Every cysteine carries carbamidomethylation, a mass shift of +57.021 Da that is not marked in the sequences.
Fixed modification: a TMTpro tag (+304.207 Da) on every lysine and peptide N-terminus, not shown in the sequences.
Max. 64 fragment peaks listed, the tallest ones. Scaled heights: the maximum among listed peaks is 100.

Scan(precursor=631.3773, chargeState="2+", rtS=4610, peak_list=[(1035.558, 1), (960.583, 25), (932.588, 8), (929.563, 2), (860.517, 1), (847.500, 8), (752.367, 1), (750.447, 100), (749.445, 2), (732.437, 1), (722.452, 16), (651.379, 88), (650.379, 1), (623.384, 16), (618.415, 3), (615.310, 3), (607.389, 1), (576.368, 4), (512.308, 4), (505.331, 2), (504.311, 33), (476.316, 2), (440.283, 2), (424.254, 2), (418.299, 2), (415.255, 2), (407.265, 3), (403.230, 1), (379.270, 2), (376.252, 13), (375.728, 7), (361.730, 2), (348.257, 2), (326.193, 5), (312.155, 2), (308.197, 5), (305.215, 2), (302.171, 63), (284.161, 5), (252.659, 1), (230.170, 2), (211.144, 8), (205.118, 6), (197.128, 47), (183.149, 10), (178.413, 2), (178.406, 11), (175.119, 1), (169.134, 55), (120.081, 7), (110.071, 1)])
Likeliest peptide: AQFVPLPVS [99%]
Modified residues: only the fixed ones; Calculated mass: 1260.7403 Da; Precursor error: -0.2 ppm; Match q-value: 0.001; Source protein: Alpha-2-HS-glycoprotein (AHSG, P12763); Position in protein: 188-196; Protein's organism: Bos taurus; Specificity: one end was not made by the enzyme
Fragment matches: imm. F = 120.081, int. VP-CO = 169.134, int. PL-CO = 183.149, int. VP = 197.128, y2+ = 205.118, int. PL = 211.144, y3-H2O+ = 284.161, y3+ = 302.171, intact tag = 305.215, int. PLP = 308.197, a1+ = 348.257, b1+ = 376.252, int. VPLP = 407.265, y4+ = 415.255, a2+ = 476.316, b2+ = 504.311, y5+ = 512.308, a3+ = 623.384, b3+ = 651.379, a4+ = 722.452, b4-H2O+ = 732.437, b4+ = 750.447, b5+ = 847.500, a6+ = 932.588, b6+ = 960.583

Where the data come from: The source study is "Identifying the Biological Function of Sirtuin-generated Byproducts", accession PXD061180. The sample is from Homo sapiens. Sample details: strain: HCT116; material: cell lysate; extract: soluble fraction after 48-58 °C heat gradient; multiplexed treatments: water control, O-acetyl-ADP-ribose, ADP-ribose, nicotinamide, NAD, AMP (1 mM each). Enzyme used for proteolysis: trypsin. Mass spectrometer Orbitrap Fusion Lumos, fragmentation HCD.